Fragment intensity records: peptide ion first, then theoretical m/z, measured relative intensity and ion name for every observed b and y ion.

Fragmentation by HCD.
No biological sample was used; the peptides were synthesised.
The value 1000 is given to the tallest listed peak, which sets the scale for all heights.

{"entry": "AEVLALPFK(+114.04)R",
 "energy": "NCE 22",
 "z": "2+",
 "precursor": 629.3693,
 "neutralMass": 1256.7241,
 "mz": [175.119,201.087,300.155,387.735,413.239,479.795,484.277,529.329,564.325,597.361,661.378,774.462,845.499,958.583,1057.652,1083.620],
 "intensity": [30,100,230,10,130,60,330,150,20,340,1000,370,360,190,40,20],
 "assignment": ["y1","b2","b3","y5++","b4","y7++","b5","y8++","y3","b6","y4","y5","y6","y7","y8","b9"]}

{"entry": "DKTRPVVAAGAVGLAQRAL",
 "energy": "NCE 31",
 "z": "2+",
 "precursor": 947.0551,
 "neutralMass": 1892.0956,
 "mz": [132.102,244.129,359.240,501.278,533.804,611.849,703.909,767.939,774.970,796.468,825.494,845.989,867.505,881.508,889.542,938.542,1026.605,1097.643,1165.669,1196.711,1335.774,1392.832],
 "intensity": [10,20,20,150,10,30,20,20,30,30,60,130,90,90,1000,640,40,50,30,30,20,140],
 "assignment": ["y1","b2","y3","b4","b11++","b13++","b15++","b16++","y16++","b7","y17++","b17++","b8","b18++","y18++","b9","y11","y12","b12","y13","b14","y15"]}

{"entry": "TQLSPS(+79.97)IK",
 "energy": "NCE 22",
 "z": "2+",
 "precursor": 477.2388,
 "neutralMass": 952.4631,
 "mz": [147.113,230.114,260.197,343.198,426.715,427.195,430.230,524.248,611.280,724.364],
 "intensity": [50,1000,30,170,50,30,100,120,320,900],
 "assignment": ["y1","b2","y2","b3","y7++","y3","b4","y4","y5","y6"]}

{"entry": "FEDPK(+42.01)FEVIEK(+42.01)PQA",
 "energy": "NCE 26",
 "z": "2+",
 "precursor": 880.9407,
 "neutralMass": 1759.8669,
 "mz": [218.114,277.118,315.166,392.145,485.272,614.314,659.304,727.398,806.372,826.467,935.415,955.509,1034.483,1102.578,1147.567,1276.610,1446.715],
 "intensity": [40,10,1000,20,150,30,80,90,120,50,140,20,240,10,90,70,120],
 "assignment": ["y2","b2","y3","b3","y4","y5","b5","y6","b6","y7","b7","y8","b8","y9","b9","b10","b11"]}

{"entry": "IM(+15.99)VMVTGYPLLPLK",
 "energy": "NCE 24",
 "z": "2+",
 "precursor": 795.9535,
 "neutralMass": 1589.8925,
 "mz": [147.113,260.197,261.127,357.250,360.195,470.334,491.236,590.304,665.894,680.471,691.352,739.411,748.373,843.534,900.555,911.437,1001.603,1100.671,1121.573,1231.712,1234.657,1330.780],
 "intensity": [40,20,760,710,660,70,400,310,10,370,110,80,50,140,490,180,1000,580,50,470,150,650],
 "assignment": ["y1","y2","b2","y3","b3","y4","b4","b5","y12++","y6","b6","y13++","b7","y7","y8","b8","y9","y10","b10","y11","b11","y12"]}

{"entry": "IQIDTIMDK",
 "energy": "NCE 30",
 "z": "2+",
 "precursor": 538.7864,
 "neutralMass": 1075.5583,
 "mz": [147.113,242.150,262.140,355.234,393.180,482.244,506.264,571.309,607.312,722.339,835.423,963.482],
 "intensity": [30,520,90,30,190,40,70,30,150,310,1000,190],
 "assignment": ["y1","b2","y2","b3","y3","y8++","y4","b5","y5","y6","y7","y8"]}

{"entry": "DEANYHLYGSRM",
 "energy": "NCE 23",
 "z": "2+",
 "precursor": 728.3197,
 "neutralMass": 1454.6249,
 "mz": [150.058,245.077,306.159,316.114,393.191,430.157,432.213,450.213,513.745,570.766,593.220,606.285,613.276,653.794,670.806,726.360,730.279,843.363,863.419,1006.427,1026.483,1063.448,1140.526,1211.563],
 "intensity": [30,250,70,150,80,300,140,560,170,340,280,940,1000,360,820,740,500,440,840,340,230,60,100,80],
 "assignment": ["y1","b2","y2","b3","y3","b4","y7++","y4","y8++","y9++","b5","y10++","y5","b11++","y11++","y6","b6","b7","y7","b8","y8","b9","y9","y10"]}

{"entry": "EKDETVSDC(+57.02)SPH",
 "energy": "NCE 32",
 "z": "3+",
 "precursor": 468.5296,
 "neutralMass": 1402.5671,
 "mz": [156.077,250.600,253.130,258.145,302.135,308.113,340.162,351.629,373.172,401.163,500.192,502.214,603.262,615.219,702.251,801.320],
 "intensity": [350,80,1000,60,20,70,170,90,50,30,460,80,230,360,890,30],
 "assignment": ["y1","y4++","y2","b2","b5++","y5++","y3","y6++","b3","y7++","y4","b4","b5","y5","y6","y7"]}